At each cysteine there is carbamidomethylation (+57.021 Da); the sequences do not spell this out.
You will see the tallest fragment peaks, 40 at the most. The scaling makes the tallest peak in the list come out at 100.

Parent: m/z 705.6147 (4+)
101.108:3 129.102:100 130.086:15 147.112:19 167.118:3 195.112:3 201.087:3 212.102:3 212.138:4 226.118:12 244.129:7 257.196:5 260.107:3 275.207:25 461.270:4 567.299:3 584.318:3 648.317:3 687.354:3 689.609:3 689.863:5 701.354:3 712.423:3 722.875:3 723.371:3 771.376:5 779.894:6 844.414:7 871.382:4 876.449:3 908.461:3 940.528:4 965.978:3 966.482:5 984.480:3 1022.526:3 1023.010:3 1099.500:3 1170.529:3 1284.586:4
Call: KMQM(+15.99)LKLDKENAIDRAEQAEADKK
Confidence: uncertain, 40%
Competing matches: KM(+15.99)QMLKLDKENAIDRAEQAEADKK (outside chance, 25%); KM(+15.99)QMLKLDKENALDRAEQAEADKK (outside chance, 25%)
Neutral mass: 2818.430 Da
Peak assignments under the best match: 147.112 is y1, 275.207 is y2, 461.270 is y4, 687.354 is y12++, 722.875 is y13++, 779.894 is y14++, 844.414 is y15++, 908.461 is y16++, 965.978 is y17++, 1022.526 is y18++, 648.317 is b5, 129.102 is y1-H2O, 130.086 is y1-NH3, 257.196 is y2-H2O, 771.376 is y14-NH3++, 584.318 is b5-CH4SO, 940.528 is b8-CH4SO, 101.108 is a1, 689.609 is p-CH4SO++++, 701.354 is p-NH3++++, 689.863 is p-CH4SO++++ isotope, 723.371 is y13++ isotope, 966.482 is y17++ isotope

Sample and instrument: Biological source: Homo sapiens. Recorded for this sample: material: primary fibroblasts; treatment: untreated control; extract: nuclear protein fraction; method: LC-MS/MS Q Exactive, data-dependent, label-free. Digestion of the proteins employed trypsin. Spectra were acquired by HCD fragmentation.